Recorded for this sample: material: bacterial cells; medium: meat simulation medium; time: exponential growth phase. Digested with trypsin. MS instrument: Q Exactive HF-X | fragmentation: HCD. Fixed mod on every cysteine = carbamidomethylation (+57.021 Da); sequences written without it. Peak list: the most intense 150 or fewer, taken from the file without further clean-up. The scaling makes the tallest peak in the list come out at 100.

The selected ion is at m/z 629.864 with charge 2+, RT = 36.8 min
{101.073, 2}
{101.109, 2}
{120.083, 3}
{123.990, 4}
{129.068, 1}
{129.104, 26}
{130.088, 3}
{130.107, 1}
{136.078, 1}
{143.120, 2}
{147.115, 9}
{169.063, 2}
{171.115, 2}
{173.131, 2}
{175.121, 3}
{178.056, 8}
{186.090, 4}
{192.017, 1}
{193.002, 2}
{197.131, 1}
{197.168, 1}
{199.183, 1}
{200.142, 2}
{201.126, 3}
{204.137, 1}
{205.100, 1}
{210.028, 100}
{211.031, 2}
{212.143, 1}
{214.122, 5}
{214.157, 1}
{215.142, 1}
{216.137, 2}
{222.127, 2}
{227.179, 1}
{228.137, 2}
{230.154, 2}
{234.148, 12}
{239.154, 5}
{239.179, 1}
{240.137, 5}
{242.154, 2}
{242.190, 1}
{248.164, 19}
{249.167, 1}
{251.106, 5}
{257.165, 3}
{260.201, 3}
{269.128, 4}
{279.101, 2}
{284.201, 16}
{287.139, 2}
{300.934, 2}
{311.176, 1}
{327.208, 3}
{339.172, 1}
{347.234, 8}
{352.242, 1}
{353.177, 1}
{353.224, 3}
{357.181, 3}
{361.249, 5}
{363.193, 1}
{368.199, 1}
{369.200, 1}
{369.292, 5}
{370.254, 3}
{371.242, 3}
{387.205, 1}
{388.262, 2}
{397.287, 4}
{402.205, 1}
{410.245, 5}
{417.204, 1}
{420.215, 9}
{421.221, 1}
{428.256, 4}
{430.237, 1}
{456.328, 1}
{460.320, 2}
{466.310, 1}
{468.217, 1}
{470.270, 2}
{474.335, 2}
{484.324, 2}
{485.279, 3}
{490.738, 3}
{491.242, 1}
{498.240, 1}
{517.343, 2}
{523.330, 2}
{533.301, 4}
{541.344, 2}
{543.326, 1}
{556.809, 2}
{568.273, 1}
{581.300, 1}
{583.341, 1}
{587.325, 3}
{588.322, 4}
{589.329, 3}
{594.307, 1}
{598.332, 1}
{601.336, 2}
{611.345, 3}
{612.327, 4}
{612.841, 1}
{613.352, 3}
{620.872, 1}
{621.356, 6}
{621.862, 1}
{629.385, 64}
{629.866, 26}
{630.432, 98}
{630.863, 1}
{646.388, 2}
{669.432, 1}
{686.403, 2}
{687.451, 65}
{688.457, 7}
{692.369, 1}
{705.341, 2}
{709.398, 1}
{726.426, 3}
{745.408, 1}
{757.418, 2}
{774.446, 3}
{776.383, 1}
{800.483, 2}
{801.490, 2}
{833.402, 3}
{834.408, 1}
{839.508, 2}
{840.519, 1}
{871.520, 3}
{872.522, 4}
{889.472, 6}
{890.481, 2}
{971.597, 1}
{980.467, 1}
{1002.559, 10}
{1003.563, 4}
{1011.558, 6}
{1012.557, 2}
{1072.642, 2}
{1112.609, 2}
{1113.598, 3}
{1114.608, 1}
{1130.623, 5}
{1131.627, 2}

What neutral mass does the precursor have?
1257.713 Da; that is (m/z − 1.00728) times 2.

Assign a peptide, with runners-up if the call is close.
KQIDQLIGDTK
P(correct): 99%

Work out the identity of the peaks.
101.07 is imm Q, 101.11 is a1, 129.10 is y1-H2O, 130.09 is y1-NH3, 130.11 is y1-H2O iso1, 147.12 is y1, 230.15 is y2-H2O, 239.15 is b2-H2O, 240.14 is b2-NH3, 248.16 is y2, 249.17 is y2 iso1, 257.17 is b2, 284.20 is internal LIG, 352.24 is b3-H2O, 353.22 is b3-NH3, 357.18 is internal QID, 363.19 is y3, 370.25 is b3, 402.21 is y4-H2O, 420.22 is y4, 421.22 is y4 iso1, 470.27 is internal IDQL, 485.28 is b4, 533.30 is y5, 556.81 is b10++, 629.87 is parent++, 646.39 is y6, 709.40 is b6-NH3, 726.43 is b6, 757.42 is y7-NH3, 774.45 is y7, 839.51 is b7, 840.52 is b7 iso1, 889.47 is y8, 890.48 is y8 iso1, 1002.56 is y9, 1003.56 is y9 iso1, 1011.56 is b9, 1012.56 is b9 iso1, 1112.61 is b10, 1113.60 is y10-NH3, 1114.61 is y10-NH3 iso1, 1130.62 is y10, 1131.63 is y10 iso1
Probable second peptide in the scan: DYFGAHTYER, 2+, precursor 629.79. Ions: 175.12 is y1, 279.10 is b2, 705.34 is y5, 776.38 is y6, 833.40 is y7, 980.47 is y8